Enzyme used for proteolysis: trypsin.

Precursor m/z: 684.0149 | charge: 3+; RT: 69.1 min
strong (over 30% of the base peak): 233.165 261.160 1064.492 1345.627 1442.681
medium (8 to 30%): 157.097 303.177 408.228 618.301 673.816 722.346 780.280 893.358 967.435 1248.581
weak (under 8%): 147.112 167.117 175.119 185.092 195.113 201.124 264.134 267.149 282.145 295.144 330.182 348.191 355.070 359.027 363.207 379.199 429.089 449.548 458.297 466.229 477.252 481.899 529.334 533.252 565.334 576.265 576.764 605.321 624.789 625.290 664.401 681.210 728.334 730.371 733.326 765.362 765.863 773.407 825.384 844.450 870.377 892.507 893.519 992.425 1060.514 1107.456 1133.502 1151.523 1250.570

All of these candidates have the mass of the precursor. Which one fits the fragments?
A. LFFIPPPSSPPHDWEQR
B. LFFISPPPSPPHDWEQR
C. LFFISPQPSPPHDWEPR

Option B, LFFISPPPSPPHDWEQR. Match counts for b and y ions: 12 for A, 16 for B and 6 for C.

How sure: 90%
Labelled peaks:
* 175.12 = y1
* 303.18 = y2
* 618.30 = y4
* 733.33 = y5
* 870.38 = y6
* 967.44 = y7
* 1064.49 = y8
* 1151.52 = y9
* 576.27 = y9++
* 1248.58 = y10
* 624.79 = y10++
* 1345.63 = y11
* 1442.68 = y12
* 765.36 = y13++
* 261.16 = b2
* 408.23 = b3
* 1133.50 = y9-H2O
* 233.17 = a2
* 157.10 = int. SP-CO
* 167.12 = int. PP-CO
* 185.09 = int. SP
* 195.11 = int. PP
* 201.12 = int. IS
* 264.13 = int. SPP-H2O
* 267.15 = int. FF-CO
* 282.15 = int. SPP
* 295.14 = int. FF
* 330.18 = int. FIS-H2O
* 348.19 = int. FIS
* 379.20 = int. SPPP